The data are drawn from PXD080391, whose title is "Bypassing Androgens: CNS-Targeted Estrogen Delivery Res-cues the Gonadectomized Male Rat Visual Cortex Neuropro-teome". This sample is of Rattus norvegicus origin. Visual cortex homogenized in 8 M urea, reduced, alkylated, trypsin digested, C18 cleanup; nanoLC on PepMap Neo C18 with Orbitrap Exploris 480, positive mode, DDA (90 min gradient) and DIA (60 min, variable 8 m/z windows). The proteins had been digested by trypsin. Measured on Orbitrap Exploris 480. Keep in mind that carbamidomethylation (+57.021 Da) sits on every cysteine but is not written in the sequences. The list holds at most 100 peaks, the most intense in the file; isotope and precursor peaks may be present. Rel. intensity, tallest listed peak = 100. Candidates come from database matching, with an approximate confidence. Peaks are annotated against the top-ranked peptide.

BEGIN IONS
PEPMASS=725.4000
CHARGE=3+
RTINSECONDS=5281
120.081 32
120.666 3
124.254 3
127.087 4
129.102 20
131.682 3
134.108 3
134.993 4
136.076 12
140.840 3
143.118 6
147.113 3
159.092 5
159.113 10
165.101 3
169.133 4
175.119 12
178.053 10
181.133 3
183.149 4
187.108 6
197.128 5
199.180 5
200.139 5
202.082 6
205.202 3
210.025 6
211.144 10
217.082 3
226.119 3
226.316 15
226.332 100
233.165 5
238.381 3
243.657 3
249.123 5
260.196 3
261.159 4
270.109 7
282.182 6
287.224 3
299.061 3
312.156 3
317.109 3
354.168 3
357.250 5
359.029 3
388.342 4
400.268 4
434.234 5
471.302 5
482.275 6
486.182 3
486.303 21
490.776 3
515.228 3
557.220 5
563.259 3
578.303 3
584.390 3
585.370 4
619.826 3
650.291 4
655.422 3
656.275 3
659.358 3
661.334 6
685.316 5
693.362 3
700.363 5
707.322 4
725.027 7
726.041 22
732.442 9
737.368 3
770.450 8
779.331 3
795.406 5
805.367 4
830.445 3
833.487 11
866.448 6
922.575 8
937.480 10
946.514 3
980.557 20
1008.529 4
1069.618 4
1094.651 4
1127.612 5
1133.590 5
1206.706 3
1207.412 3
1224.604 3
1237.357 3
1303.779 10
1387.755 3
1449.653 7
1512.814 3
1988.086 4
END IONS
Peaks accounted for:
175.119	y1 +R
486.303	y4 +PTL
243.657	y4²⁺
585.370	y5 +V
732.442	y6 +F
833.487	y7 +T
980.557	y8 +F
490.776	y8²⁺
1206.706	y10 +LI
1303.779	y11 +P
1988.086	y18
187.108	b2 +VS
795.406	b15²⁺
482.275	y8-NH3²⁺
159.113	a2
270.109	int(PGD)
486.182	int(PGDSE)
557.220	int(PGDSEA)
120.081	immonium F
Suggested sequence: VSPGDSEAKPLIFTFVPTLR
Posterior probability: 0.90
PTMs: none | Chemical formula: C101H160N24O29 | Bond coverage: 9 of 19 | From protein: Muscular LMNA-interacting protein (Mlip, A0A096MK47) | Precursor neutral mass: 2173.178 Da | Residues the ladder does not order: V1-S2, P3-K9, P17-L19